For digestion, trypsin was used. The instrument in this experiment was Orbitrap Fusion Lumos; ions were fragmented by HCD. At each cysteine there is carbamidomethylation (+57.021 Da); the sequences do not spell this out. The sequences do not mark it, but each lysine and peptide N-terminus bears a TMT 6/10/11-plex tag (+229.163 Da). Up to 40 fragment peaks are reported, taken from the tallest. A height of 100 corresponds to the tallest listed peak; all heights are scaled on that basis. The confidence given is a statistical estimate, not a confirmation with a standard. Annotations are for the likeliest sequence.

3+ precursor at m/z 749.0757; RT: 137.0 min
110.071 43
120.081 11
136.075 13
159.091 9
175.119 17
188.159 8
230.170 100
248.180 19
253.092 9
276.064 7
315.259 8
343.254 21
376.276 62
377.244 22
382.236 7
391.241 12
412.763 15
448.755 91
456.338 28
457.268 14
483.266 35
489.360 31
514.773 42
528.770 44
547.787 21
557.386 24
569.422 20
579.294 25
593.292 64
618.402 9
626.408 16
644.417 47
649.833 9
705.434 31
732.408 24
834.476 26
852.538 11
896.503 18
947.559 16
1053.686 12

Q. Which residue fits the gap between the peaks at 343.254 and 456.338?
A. Delta = 113.084; match: leucine or isoleucine (L/I) (residue mass 113.084).

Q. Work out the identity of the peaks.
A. 230.17 cleaved tag; 448.76 b6++; 593.29 b8++; 376.28 y1; 644.42 b4; 528.77 b7++; 110.07 imm. H; 489.36 y2; 705.43 y4; 456.34 b2; 834.48 y5; 557.39 b3; 343.25 b1; 896.50 b6; 626.41 b4-H2O; 947.56 y6; 391.24 b5++; 618.40 y3; 649.83 b9++; 253.09 internal HD; 315.26 a1; 276.06 internal DC; 382.24 b5-H2O++

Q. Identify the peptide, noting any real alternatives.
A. {"LLTSHDCELLESELK": "99%"}

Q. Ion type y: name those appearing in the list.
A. y1, y2, y3, y4, y5 and y6.

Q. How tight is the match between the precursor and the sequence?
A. Expected m/z 749.0765; deviation -1.1 ppm.

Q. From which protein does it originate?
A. E3 ubiquitin-protein ligase RNF213 (A0A8D1MAW5), residues 3373 to 3387; number of other genes with the same peptide: 32.